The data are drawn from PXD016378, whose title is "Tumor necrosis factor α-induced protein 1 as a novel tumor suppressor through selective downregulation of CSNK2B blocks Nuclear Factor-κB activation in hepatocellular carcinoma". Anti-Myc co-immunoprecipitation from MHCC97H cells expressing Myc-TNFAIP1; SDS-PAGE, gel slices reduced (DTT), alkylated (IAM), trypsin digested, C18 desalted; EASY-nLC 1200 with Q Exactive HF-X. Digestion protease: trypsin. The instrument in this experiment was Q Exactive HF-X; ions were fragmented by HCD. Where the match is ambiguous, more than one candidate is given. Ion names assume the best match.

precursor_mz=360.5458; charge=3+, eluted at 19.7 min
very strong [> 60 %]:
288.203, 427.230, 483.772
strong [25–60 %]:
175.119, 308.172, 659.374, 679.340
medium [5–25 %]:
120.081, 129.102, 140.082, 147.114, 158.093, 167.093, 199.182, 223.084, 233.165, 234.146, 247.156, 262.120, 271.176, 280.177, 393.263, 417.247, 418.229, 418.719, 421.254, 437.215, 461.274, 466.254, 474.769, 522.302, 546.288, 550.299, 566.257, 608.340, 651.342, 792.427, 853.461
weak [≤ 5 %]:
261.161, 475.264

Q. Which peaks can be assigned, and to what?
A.
m/z 158.093: y1-NH3
m/z 175.119: y1
m/z 199.182: a2
m/z 271.176: y2-NH3
m/z 280.177: internal LH[Carbamidomethyl]-CO
m/z 288.203: y2
m/z 308.172: internal LH[Carbamidomethyl]
m/z 393.263: a3
m/z 417.247: y3
m/z 418.229: y6-H2O++
m/z 418.719: y6-NH3++
m/z 421.254: b3
m/z 427.230: y6++
m/z 437.215: internal H[Carbamidomethyl]IE
m/z 474.769: y7-H2O++
m/z 475.264: y7-NH3++
m/z 483.772: y7++
m/z 546.288: y4
m/z 550.299: internal LH[Carbamidomethyl]IE
m/z 566.257: internal H[Carbamidomethyl]IEE
m/z 659.374: y5
m/z 792.427: b6
m/z 853.461: y6

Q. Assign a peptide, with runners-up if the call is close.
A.
* LLH[Carbamidomethyl]IEELR | probable

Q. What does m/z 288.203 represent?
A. That peak, m/z 288.203, is y2: the last 2 residues (LR), charge 1+.

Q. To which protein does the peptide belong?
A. RNA transcription, translation and transport factor protein (RTRAF, Q9Y224), residues 206 to 213.